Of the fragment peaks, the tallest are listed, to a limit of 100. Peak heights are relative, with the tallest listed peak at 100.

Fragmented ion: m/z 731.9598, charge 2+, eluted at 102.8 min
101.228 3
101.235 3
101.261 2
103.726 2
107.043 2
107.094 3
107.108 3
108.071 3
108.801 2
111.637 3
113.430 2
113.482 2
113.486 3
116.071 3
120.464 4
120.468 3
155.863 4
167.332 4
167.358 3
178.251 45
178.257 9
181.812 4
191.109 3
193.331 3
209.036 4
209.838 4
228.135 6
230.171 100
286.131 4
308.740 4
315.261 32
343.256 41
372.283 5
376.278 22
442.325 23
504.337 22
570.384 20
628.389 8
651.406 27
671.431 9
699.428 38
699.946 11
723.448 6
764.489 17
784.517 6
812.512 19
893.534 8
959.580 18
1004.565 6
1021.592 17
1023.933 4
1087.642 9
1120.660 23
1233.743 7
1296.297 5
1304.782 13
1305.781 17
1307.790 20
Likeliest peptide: (+229.16)-IVQEIFQK(+229.16) 50%; else (+229.16)-LVQEIFQK(+229.16) 50%
Leucine and isoleucine cannot be told apart here.
Peaks accounted for (best match): 376.278 is y1; 504.337 is y2; 651.406 is y3; 764.489 is y4; 893.534 is y5; 1021.592 is y6; 1120.660 is y7; 343.256 is b1; 442.325 is b2; 570.384 is b3; 699.428 is b4; 812.512 is b5; 959.580 is b6; 1087.642 is b7; 1004.565 is y6-NH3; 315.261 is a1; 671.431 is a4; 784.517 is a5; 723.448 is precursor-NH3^2+; 228.135 is internal-VQ; 230.171 is cleaved tag

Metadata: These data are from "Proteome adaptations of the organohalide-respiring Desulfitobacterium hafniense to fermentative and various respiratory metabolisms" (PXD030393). The sample material stems from Desulfitobacterium hafniense DCB-2. Proteolysis: trypsin. MS instrument: Orbitrap Fusion Lumos | fragmentation: HCD.